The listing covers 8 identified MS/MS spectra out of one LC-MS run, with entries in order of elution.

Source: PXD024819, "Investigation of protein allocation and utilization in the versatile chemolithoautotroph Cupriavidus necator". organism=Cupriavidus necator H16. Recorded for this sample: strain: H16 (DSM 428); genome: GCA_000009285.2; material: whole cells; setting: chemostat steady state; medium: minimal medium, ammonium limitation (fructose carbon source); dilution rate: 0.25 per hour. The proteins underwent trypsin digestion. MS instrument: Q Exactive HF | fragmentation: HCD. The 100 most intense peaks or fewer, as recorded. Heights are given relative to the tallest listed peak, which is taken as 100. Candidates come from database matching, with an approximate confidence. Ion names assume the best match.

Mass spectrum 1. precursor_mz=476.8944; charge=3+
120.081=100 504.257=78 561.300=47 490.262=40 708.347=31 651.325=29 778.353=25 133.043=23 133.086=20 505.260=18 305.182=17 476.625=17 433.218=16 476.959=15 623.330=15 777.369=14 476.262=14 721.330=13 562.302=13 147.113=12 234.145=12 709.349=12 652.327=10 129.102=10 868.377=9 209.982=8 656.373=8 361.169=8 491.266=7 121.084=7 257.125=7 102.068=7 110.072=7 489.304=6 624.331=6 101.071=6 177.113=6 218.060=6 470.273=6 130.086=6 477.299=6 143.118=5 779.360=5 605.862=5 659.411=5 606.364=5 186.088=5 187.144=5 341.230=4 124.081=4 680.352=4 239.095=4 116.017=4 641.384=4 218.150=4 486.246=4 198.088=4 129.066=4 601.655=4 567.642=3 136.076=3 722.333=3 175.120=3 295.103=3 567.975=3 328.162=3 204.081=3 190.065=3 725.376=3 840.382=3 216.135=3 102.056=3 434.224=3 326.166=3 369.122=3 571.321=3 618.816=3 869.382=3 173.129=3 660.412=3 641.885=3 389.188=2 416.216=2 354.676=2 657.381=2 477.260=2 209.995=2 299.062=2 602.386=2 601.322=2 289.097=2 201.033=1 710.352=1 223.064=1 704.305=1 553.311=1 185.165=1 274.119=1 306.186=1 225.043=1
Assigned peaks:
101.071 → Q immonium
102.056 → E immonium
120.081 → F immonium
121.084 → F immonium 13C
129.066 → internal AG
129.102 → y1-H2O
130.086 → y1-NH3
133.043 → C(cam) immonium
147.113 → y1
186.088 → internal GQ
190.065 → internal GC(cam)-CO
216.135 → y2-H2O
218.060 → internal GC(cam)
234.145 → y2
257.125 → internal AGQ
289.097 → internal GC(cam)A
305.182 → y3
306.186 → y3 13C
326.166 → b5++
328.162 → internal AGQA
354.676 → b6++
361.169 → y7++
416.216 → y4-NH3
433.218 → b3
434.224 → b3 13C
476.262 → a4
486.246 → b4-H2O
490.262 → y5
491.266 → y5 13C
504.257 → b4
505.260 → b4 13C
561.300 → y6
562.302 → y6 13C
623.330 → a5
624.331 → a5 13C
651.325 → b5
652.327 → b5 13C
680.352 → a6
704.305 → y7-NH3
708.347 → b6
709.349 → b6 13C
710.352 → b6 13C2
721.330 → y7
722.333 → y7 13C
778.353 → y8
779.360 → y8 13C
840.382 → a7
868.377 → b7
869.382 → b7 13C
Leading candidate: RFEAFGC(cam)AGQASK
How sure: almost certain
Bond coverage: 9 of 12
Residues the ladder does not order: R1-E3, G9-Q10

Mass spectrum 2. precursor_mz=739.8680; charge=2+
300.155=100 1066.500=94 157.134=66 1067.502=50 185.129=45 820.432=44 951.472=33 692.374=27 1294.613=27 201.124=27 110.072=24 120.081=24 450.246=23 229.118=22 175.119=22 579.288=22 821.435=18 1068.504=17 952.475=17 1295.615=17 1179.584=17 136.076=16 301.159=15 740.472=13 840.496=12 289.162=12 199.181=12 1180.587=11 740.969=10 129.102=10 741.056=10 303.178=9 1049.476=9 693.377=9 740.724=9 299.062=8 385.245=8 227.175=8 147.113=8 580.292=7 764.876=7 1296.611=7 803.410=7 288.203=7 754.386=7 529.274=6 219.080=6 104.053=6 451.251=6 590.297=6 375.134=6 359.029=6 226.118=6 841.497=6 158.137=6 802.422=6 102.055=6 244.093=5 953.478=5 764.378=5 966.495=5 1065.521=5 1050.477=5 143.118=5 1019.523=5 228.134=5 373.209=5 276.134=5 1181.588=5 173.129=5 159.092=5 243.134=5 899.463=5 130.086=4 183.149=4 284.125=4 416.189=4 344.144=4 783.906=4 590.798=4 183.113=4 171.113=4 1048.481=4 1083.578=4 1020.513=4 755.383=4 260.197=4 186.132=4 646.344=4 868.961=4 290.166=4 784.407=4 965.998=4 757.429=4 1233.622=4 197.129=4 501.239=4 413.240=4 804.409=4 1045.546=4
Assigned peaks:
102.055 → E immonium
104.053 → M immonium
120.081 → F immonium
157.134 → a2
158.137 → a2 13C
175.119 → y1
185.129 → b2
186.132 → b2 13C
201.124 → internal LD-CO
229.118 → internal LD
243.134 → internal LE
276.134 → internal FQ
300.155 → b3
301.159 → b3 13C
303.178 → y2
344.144 → internal DLN(deam)
375.134 → internal N(deam)MQ
385.245 → a4
413.240 → b4
450.246 → y3
451.251 → y3 13C
579.288 → y4
580.292 → y4 13C
590.297 → y9++
590.798 → y9++ 13C
692.374 → y5
693.377 → y5 13C
802.422 → y6-H2O
803.410 → y6-NH3
804.409 → y6-NH3 13C
820.432 → y6
821.435 → y6 13C
951.472 → y7
952.475 → y7 13C
953.478 → y7 13C2
1048.481 → y8-H2O
1049.476 → y8-NH3
1050.477 → y8-NH3 13C
1066.500 → y8
1067.502 → y8 13C
1068.504 → y8 13C2
1179.584 → y9
1180.587 → y9 13C
1181.588 → y9 13C2
1294.613 → y10
1295.615 → y10 13C
1296.611 → y10 13C2
Leading candidate: ALDLN(deam)MQLEFQR
How sure: almost certain
Bond coverage: 10 of 11
Residues the ladder does not order: A1-L2

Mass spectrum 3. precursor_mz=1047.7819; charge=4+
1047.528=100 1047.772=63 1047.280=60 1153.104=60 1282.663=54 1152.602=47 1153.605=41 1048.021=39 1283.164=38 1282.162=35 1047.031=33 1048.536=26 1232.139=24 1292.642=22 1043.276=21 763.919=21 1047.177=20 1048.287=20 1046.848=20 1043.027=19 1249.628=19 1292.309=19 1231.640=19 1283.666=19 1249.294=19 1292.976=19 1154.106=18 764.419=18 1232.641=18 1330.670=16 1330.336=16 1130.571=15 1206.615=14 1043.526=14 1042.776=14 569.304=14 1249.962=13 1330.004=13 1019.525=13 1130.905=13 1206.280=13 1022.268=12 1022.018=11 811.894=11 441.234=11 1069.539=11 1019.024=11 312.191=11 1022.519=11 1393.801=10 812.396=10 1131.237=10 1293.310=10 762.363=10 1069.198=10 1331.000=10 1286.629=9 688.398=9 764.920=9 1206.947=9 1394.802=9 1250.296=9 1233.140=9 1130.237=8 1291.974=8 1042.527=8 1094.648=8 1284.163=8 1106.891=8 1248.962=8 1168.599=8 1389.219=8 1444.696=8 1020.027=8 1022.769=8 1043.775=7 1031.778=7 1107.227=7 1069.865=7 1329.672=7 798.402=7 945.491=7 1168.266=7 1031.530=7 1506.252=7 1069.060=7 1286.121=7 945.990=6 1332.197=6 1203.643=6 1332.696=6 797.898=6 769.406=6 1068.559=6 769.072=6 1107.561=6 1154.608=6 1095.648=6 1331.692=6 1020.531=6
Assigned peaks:
312.191 → b3
441.234 → b4
688.398 → y6
762.363 → b14++
763.919 → y15++
764.419 → y15++ 13C
764.920 → y15++ 13C2
811.894 → b15++
812.396 → b15++ 13C
945.491 → y9
1019.024 → y19++
1019.525 → y19++ 13C
1020.027 → y19++ 13C2
1020.531 → y19++ 13C3
1042.527 → prec-H2O++++
1042.776 → prec-NH3++++
1043.027 → prec-NH3++++ 13C
1043.276 → prec-NH3++++ 13C2
1043.526 → prec-NH3++++ 13C3
1047.031 → prec++++
1047.280 → prec++++ 13C
1047.528 → prec++++ 13C2
1047.772 → prec++++ 13C3
1068.559 → y20++
1069.060 → y20++ 13C
1130.237 → y33+++
1130.571 → y33+++ 13C
1130.905 → y33+++ 13C2
1131.237 → y33+++ 13C3
1152.602 → y22++
1153.104 → y22++ 13C
1153.605 → y22++ 13C2
1154.106 → y22++ 13C3
1231.640 → y24++
1232.139 → y24++ 13C
1232.641 → y24++ 13C2
1233.140 → y24++ 13C3
1248.962 → y36+++
1249.294 → y36+++ 13C
1249.628 → y36+++ 13C2
1249.962 → y36+++ 13C3
1282.162 → y25++
1282.663 → y25++ 13C
1283.164 → y25++ 13C2
1283.666 → y25++ 13C3
1291.974 → y37+++
1292.309 → y37+++ 13C
1292.642 → y37+++ 13C2
1292.976 → y37+++ 13C3
1329.672 → y38+++
1330.004 → y38+++ 13C
1330.336 → y38+++ 13C2
1330.670 → y38+++ 13C3
1331.692 → y26++
1332.197 → y26++ 13C
1332.696 → y26++ 13C2
Leading candidate: TPLEENLALGHSM(ox)NVTGTPAVFFTDGTRIPGAADVATLER via the M+3 peak
How sure: almost certain
Bond coverage: 13 of 39
Residues the ladder does not order: T1-P2, E5-L7, A8-N14, G17-T18, P19-A20, F22-D25, G26-G31, A32-D34, V35-R40

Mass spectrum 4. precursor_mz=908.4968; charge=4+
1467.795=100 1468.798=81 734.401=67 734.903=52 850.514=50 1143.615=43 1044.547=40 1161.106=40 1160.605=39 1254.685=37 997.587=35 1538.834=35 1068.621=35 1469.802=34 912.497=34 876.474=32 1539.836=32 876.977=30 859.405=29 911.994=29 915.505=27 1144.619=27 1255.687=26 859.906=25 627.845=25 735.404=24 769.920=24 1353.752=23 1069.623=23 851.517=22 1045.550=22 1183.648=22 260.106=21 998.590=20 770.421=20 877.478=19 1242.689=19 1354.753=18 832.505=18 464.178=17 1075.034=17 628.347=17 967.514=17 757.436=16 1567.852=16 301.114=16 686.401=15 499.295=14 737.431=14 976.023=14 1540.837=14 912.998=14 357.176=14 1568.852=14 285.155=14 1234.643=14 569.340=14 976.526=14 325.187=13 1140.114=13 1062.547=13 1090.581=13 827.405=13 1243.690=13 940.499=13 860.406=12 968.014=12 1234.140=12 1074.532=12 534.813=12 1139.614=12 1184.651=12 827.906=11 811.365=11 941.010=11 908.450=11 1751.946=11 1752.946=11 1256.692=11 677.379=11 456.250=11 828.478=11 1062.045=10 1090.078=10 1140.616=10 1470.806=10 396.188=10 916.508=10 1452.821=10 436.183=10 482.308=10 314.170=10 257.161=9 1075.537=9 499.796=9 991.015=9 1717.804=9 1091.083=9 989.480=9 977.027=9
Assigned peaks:
285.155 → internal AGGV
314.170 → internal VVD
325.187 → b6-NH3++
357.176 → internal DLQ
482.308 → y4
499.295 → b9++
499.796 → b9++ 13C
534.813 → b10++
569.340 → b5
627.845 → b12++
628.347 → b12++ 13C
677.379 → b13++
686.401 → y6
734.401 → y14++
734.903 → y14++ 13C
735.404 → y14++ 13C2
737.431 → b7
757.436 → y7
769.920 → y15++
770.421 → y15++ 13C
828.478 → y8
832.505 → b8-H2O
850.514 → b8
851.517 → b8 13C
876.474 → y18++
876.977 → y18++ 13C
877.478 → y18++ 13C2
911.994 → y19++
912.497 → y19++ 13C
912.998 → y19++ 13C2
915.505 → y9
916.508 → y9 13C
967.514 → y20-NH3++
968.014 → y20-NH3++ 13C
976.023 → y20++
976.526 → y20++ 13C
977.027 → y20++ 13C2
997.587 → b9
998.590 → b9 13C
1044.547 → y10
1045.550 → y10 13C
1068.621 → b10
1069.623 → b10 13C
1090.078 → y22++
1090.581 → y22++ 13C
1091.083 → y22++ 13C2
1139.614 → y23++
1140.114 → y23++ 13C
1140.616 → y23++ 13C2
1143.615 → y11
1144.619 → y11 13C
1183.648 → b11
1184.651 → b11 13C
1242.689 → y12
1243.690 → y12 13C
1254.685 → b12
1255.687 → b12 13C
1256.692 → b12 13C2
1353.752 → b13
1354.753 → b13 13C
1452.821 → b14
1467.795 → y14
1468.798 → y14 13C
1469.802 → y14 13C2
1470.806 → y14 13C3
1538.834 → y15
1539.836 → y15 13C
1540.837 → y15 13C2
1567.852 → b15
1568.852 → b15 13C
1751.946 → y18
1752.946 → y18 13C
Leading candidate: EIGRLPALFAN(deam)AVVDLQAGGVAPQVVESAAGFHVVK
How sure: almost certain
Bond coverage: 23 of 35
Residues the ladder does not order: E1-L5, P6-A7, G19-V21, P23-Q24, G31-F32, H33-K36

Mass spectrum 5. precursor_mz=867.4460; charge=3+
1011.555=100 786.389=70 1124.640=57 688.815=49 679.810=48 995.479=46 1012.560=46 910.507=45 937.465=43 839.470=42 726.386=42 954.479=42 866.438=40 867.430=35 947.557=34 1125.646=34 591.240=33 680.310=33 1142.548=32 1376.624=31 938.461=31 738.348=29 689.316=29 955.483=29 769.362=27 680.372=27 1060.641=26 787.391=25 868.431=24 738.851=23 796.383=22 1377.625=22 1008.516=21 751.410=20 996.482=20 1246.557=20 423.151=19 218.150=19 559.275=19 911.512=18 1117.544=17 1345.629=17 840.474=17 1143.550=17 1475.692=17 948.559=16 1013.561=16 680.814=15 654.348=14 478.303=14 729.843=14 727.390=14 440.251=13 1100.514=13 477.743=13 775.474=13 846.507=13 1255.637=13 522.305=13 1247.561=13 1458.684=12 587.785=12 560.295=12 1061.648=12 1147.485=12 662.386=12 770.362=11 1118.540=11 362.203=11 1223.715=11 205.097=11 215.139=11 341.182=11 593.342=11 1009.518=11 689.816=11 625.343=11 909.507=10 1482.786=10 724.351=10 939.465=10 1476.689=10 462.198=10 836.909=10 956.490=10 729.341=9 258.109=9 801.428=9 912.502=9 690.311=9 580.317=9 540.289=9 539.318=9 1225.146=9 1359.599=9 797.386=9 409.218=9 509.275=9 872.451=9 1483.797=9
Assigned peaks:
215.139 → internal IT
218.150 → y2
423.151 → internal YGSD
477.743 → b8++
478.303 → y4
559.275 → b9++
560.295 → b4
587.785 → b10++
591.240 → internal PAYGSD
625.343 → y5
662.386 → y6-CH4SO
679.810 → b12-H2O++
680.310 → b12-H2O++ 13C
680.814 → b12-H2O++ 13C2
688.815 → b12++
689.316 → b12++ 13C
689.816 → b12++ 13C2
726.386 → y6
727.390 → y6 13C
729.341 → b13-H2O++
729.843 → b13-NH3++
738.348 → b13++
738.851 → b13++ 13C
769.362 → b6-NH3
770.362 → b6-NH3 13C
775.474 → y7-CH4SO
786.389 → b6
787.391 → b6 13C
836.909 → b15-NH3++
839.470 → y7
840.474 → y7 13C
846.507 → y8-CH4SO
910.507 → y8
911.512 → y8 13C
947.557 → y9-CH4SO
948.559 → y9-CH4SO 13C
954.479 → b8
955.483 → b8 13C
956.490 → b8 13C2
1011.555 → y9
1012.560 → y9 13C
1013.561 → y9 13C2
1060.641 → y10-CH4SO
1061.648 → y10-CH4SO 13C
1100.514 → b9-NH3
1117.544 → b9
1118.540 → b9 13C
1124.640 → y10
1125.646 → y10 13C
1223.715 → y11
1359.599 → b12-NH3
1376.624 → b12
1377.625 → b12 13C
1475.692 → b13
1476.689 → b13 13C
1482.786 → y14
1483.797 → y14 13C
Leading candidate: QQRFPEPAYGSDVITALTM(ox)FLAK via the M+1 peak
How sure: almost certain
Bond coverage: 14 of 22
Residues the ladder does not order: Q1-F4, P5-E6, P7-A8, S11-D12, F20-L21, A22-K23

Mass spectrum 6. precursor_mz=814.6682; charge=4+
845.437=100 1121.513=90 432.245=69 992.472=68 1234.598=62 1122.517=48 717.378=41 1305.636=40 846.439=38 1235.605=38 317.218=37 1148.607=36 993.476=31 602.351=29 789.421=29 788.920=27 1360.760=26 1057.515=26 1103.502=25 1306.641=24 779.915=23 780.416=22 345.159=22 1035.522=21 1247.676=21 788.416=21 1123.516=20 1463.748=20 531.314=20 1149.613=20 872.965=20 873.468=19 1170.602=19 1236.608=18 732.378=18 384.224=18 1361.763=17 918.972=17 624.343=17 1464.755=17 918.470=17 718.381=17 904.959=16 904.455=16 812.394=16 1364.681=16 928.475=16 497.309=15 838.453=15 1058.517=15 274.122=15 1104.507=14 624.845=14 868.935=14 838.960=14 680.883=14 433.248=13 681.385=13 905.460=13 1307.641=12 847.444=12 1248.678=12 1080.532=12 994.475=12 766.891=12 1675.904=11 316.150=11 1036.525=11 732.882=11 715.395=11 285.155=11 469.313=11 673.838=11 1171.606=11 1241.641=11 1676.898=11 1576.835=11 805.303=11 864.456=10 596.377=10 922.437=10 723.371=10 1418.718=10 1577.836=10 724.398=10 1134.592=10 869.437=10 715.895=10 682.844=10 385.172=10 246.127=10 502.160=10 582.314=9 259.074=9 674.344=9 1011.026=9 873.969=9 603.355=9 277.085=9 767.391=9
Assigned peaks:
246.127 → internal C(cam)L-CO
259.074 → internal EM(ox)-H2O
274.122 → internal C(cam)L
277.085 → internal EM(ox)
285.155 → internal IGGG
316.150 → internal SEV
317.218 → y3
345.159 → internal C(cam)LA
384.224 → b5
432.245 → y4
433.248 → y4 13C
469.313 → a6
497.309 → b6
531.314 → y5
596.377 → b7
602.351 → y6
603.355 → y6 13C
624.343 → b14++
624.845 → b14++ 13C
680.883 → b15++
681.385 → b15++ 13C
715.395 → b16-H2O++
715.895 → b16-H2O++ 13C
717.378 → y7
718.381 → y7 13C
724.398 → b16++
779.915 → b17-H2O++
780.416 → b17-H2O++ 13C
788.416 → y8
788.920 → b17++
789.421 → b17++ 13C
838.453 → b18++
838.960 → b18++ 13C
845.437 → y9
846.439 → y9 13C
847.444 → y9 13C2
918.470 → b19++
918.972 → b19++ 13C
928.475 → y10-CH4SO
992.472 → y10
993.476 → y10 13C
994.475 → y10 13C2
1057.515 → y11-CH4SO
1058.517 → y11-CH4SO 13C
1103.502 → y11-H2O
1104.507 → y11-H2O 13C
1121.513 → y11
1122.517 → y11 13C
1123.516 → y11 13C2
1134.592 → b13
1170.602 → y12-CH4SO
1171.606 → y12-CH4SO 13C
1234.598 → y12
1235.605 → y12 13C
1236.608 → y12 13C2
1241.641 → y13-CH4SO
1247.676 → b14
1248.678 → b14 13C
1305.636 → y13
1306.641 → y13 13C
1307.641 → y13 13C2
1360.760 → b15
1361.763 → b15 13C
1418.718 → y14
1576.835 → b17
1577.836 → b17 13C
1675.904 → b18
1676.898 → b18 13C
Leading candidate: VIGGGIVGTHAGDLISEVC(cam)LAIEM(ox)GADAVDIGK via the M+2 peak
How sure: almost certain
Bond coverage: 21 of 32
Residues the ladder does not order: V1-G5, G8-D13, I31-K33

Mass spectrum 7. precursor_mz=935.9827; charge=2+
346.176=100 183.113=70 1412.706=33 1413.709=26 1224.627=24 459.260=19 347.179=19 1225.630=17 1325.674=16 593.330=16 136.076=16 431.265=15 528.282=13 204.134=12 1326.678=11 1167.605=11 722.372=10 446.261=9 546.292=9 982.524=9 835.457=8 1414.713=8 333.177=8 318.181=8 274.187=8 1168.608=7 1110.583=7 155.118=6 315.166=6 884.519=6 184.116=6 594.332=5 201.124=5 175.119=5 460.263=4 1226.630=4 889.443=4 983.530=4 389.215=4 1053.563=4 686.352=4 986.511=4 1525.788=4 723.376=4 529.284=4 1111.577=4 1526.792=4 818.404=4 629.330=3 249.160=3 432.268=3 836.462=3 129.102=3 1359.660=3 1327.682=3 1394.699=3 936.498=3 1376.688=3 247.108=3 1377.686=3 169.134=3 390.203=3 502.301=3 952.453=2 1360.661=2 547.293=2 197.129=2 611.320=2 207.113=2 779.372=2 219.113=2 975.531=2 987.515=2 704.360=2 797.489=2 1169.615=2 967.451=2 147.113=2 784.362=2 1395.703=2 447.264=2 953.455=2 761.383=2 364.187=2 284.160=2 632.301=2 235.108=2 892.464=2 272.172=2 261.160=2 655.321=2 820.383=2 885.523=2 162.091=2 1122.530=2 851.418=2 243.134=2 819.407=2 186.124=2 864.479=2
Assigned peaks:
129.102 → y1-H2O
136.076 → Y immonium
147.113 → y1
155.118 → a2
183.113 → b2
184.116 → b2 13C
186.124 → y2-H2O
201.124 → internal IS
204.134 → y2
219.113 → internal AF
243.134 → internal LE
261.160 → internal FL
315.166 → y3-H2O
318.181 → a3
333.177 → y3
346.176 → b3
347.179 → b3 13C
364.187 → internal YIS
390.203 → internal FLE
431.265 → a4
432.268 → a4 13C
446.261 → y4
447.264 → y4 13C
459.260 → b4
460.263 → b4 13C
528.282 → b5-H2O
529.284 → b5-H2O 13C
546.292 → b5
547.293 → b5 13C
593.330 → y5
594.332 → y5 13C
629.330 → b6-H2O
686.352 → b7-H2O
704.360 → b7
722.372 → y6
723.376 → y6 13C
761.383 → b8
818.404 → b9
819.407 → b9 13C
835.457 → y7
836.462 → y7 13C
889.443 → b10
982.524 → y8
983.530 → y8 13C
1053.563 → y9
1110.583 → y10
1111.577 → y10 13C
1167.605 → y11
1168.608 → y11 13C
1169.615 → y11 13C2
1224.627 → y12
1225.630 → y12 13C
1226.630 → y12 13C2
1325.674 → y13
1326.678 → y13 13C
1327.682 → y13 13C2
1394.699 → y14-H2O
1395.703 → y14-H2O 13C
1412.706 → y14
1413.709 → y14 13C
1414.713 → y14 13C2
1525.788 → y15
1526.792 → y15 13C
Leading candidate: (+26)-VGYISTGGGAFLEFLEGK
How sure: highly likely
Bond coverage: 16 of 17
Residues the ladder does not order: V1-G2

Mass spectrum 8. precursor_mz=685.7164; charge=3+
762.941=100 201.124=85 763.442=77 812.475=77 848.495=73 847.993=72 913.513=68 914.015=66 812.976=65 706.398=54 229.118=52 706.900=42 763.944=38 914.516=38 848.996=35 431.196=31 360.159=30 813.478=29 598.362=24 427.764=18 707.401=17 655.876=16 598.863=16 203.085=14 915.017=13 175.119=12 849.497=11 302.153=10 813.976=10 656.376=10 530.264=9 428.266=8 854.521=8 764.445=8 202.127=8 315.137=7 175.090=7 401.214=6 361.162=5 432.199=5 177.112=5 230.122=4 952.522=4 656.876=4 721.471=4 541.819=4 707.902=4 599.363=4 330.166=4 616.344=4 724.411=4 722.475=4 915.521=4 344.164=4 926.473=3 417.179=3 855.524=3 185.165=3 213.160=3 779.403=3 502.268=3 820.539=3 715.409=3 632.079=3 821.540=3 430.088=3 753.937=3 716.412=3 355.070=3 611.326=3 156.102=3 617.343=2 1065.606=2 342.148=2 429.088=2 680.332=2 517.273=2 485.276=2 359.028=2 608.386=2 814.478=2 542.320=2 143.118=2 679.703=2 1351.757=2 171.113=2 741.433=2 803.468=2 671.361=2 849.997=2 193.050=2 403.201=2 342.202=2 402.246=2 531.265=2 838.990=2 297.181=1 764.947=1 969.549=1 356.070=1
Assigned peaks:
143.118 → internal AV-CO
171.113 → internal AV
175.090 → internal MA-CO
175.119 → y1
185.165 → internal VI-CO
201.124 → a2
202.127 → a2 13C
203.085 → internal MA
213.160 → internal VI
229.118 → b2
230.122 → b2 13C
302.153 → internal MAV
330.166 → internal ITD
342.148 → b3-H2O
342.202 → internal DLL
360.159 → b3
361.162 → b3 13C
401.214 → y3
403.201 → a4
427.764 → y7++
428.266 → y7++ 13C
431.196 → b4
432.199 → b4 13C
485.276 → y8++
502.268 → a5
530.264 → b5
531.265 → b5 13C
541.819 → y9++
542.320 → y9++ 13C
598.362 → y10++
598.863 → y10++ 13C
599.363 → y10++ 13C2
611.326 → y5-NH3
655.876 → y11++
656.376 → y11++ 13C
656.876 → y11++ 13C2
679.703 → prec-NH3+++
706.398 → y12++
706.900 → y12++ 13C
707.401 → y12++ 13C2
707.902 → y12++ 13C3
724.411 → y6-NH3
741.433 → y6
753.937 → y13-H2O++
762.941 → y13++
763.442 → y13++ 13C
763.944 → y13++ 13C2
764.445 → y13++ 13C3
803.468 → y14-H2O++
812.475 → y14++
812.976 → y14++ 13C
813.478 → y14++ 13C2
813.976 → y14++ 13C3
838.990 → y15-H2O++
847.993 → y15++
848.495 → y15++ 13C
848.996 → y15++ 13C2
849.497 → y15++ 13C3
854.521 → y7
855.524 → y7 13C
913.513 → y16++
914.015 → y16++ 13C
914.516 → y16++ 13C2
915.017 → y16++ 13C3
952.522 → y8-NH3
969.549 → y8
1065.606 → y9-NH3
Leading candidate: DIMAVITDLLDILARPER via the M+1 peak
How sure: almost certain
Bond coverage: 13 of 17
Residues the ladder does not order: D1-I2, L13-R15, P16-E17